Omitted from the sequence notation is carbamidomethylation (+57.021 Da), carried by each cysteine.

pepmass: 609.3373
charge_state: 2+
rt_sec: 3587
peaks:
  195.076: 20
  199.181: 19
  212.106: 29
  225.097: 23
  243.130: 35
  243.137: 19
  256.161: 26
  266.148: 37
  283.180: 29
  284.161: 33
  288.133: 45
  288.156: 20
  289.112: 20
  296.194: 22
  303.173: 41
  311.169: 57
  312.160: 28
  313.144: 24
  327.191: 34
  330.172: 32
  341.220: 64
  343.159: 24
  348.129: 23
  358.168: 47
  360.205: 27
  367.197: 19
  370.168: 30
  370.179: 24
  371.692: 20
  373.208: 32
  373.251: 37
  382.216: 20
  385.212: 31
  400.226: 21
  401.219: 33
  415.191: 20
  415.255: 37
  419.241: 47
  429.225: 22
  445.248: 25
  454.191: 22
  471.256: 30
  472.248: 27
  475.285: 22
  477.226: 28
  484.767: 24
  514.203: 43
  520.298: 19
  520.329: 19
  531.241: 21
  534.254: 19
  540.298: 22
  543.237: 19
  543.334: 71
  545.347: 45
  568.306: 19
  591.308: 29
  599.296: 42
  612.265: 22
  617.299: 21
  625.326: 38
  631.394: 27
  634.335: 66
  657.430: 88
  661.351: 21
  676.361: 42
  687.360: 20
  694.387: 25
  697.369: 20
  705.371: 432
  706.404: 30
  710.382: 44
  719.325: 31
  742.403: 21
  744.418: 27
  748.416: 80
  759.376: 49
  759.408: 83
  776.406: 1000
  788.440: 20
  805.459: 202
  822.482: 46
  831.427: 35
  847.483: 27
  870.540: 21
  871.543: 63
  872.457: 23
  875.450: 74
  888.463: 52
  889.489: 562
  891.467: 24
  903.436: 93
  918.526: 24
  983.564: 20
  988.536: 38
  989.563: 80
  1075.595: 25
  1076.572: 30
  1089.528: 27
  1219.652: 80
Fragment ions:
419.24,y3
520.30,y4
634.34,y5
705.37,y6
776.41,y7
889.49,y8
445.25,y8++
1075.60,y10
617.30,y5-NH3
687.36,y6-H2O
759.38,y7-NH3
872.46,y8-NH3
212.11,b3-H2O
311.17,b4-H2O
Matches: {"AASVIAANTIMR": "firm, 99%"}
Modifications: none | Elemental formula: C51H92N16O16S | Monoisotopic mass: 1216.6598 Da | Intensity explained: 43% | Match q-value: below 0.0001 | Observed mass: 1216.660 Da | Order not shown by the fragments: S3-V4, I10-R12

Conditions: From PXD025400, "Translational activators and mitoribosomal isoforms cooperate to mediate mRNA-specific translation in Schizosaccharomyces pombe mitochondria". The sample under study is from Schizosaccharomyces pombe 927. Anti-cMyc immunoprecipitation from mitochondria (Mg2+), short SDS-PAGE migration, Coomassie staining, in-gel trypsin digestion; nanoElute C18 Aurora column 100 min gradient, timsTOF Pro PASEF DDA, m/z 100-1700. Sample details: material: mitochondria; extract: anti-cMyc immunoprecipitate. Proteins were proteolysed with trypsin. Instrument used: timsTOF Pro.